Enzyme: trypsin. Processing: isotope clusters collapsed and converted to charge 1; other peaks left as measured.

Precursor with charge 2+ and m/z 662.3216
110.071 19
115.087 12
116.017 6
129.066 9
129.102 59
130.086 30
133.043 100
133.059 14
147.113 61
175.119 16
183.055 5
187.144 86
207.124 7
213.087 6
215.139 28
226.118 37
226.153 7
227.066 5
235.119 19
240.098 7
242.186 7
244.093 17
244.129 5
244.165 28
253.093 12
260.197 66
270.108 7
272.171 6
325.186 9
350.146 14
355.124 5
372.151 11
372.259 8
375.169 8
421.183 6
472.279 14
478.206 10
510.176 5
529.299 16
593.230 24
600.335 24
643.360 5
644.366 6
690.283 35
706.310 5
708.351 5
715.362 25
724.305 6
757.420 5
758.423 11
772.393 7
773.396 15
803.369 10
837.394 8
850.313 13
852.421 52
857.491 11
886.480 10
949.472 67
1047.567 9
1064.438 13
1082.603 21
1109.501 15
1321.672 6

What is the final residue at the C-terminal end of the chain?
Lysine, written K.

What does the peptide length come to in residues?
Number of residues: 12.

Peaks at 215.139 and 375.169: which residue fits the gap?
The observed gap, 160.030, agrees with the residue mass of cysteine (C) with carbamidomethylation, 160.031.

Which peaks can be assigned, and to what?
147.113 (y1 +K) | 260.197 (y2 +I) | 472.279 (y4 +PD) | 529.299 (y5 +G) | 600.335 (y6 +A) | 715.362 (y7 +D) | 852.421 (y8 +H) | 949.472 (y9 +P) | 1109.501 (y10 +C[+57.0215]) | 215.139 (b2 +TL) | 375.169 (b3 +C[+57.0215]) | 724.305 (b6 +PHD) | 1064.438 (b10) | 129.102 (y1-H2O) | 130.086 (y1-NH3) | 242.186 (y2-H2O) | 187.144 (a2) | 129.066 (int(AG)) | 207.124 (int(PH-CO)) | 213.087 (int(PD)) | 226.118 (int(AGP)) | 235.119 (int(PH)) | 244.093 (int(DAG)) | 253.093 (int(HD)) | 270.108 (int(GPD)) | 350.146 (int(PHD)) | 421.183 (int(PHDA)) | 478.206 (int(PHDAG)) | 510.176 (int(C[+57.0215]PHD)) | 110.071 (H immonium) | 133.043 (C(cam) immonium)

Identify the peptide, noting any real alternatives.
TLC[+57.0215]PHDAGPDIK
Chance of being right: 99%

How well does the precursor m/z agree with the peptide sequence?
Calculated m/z 662.3217 implies an error of -0.2 ppm.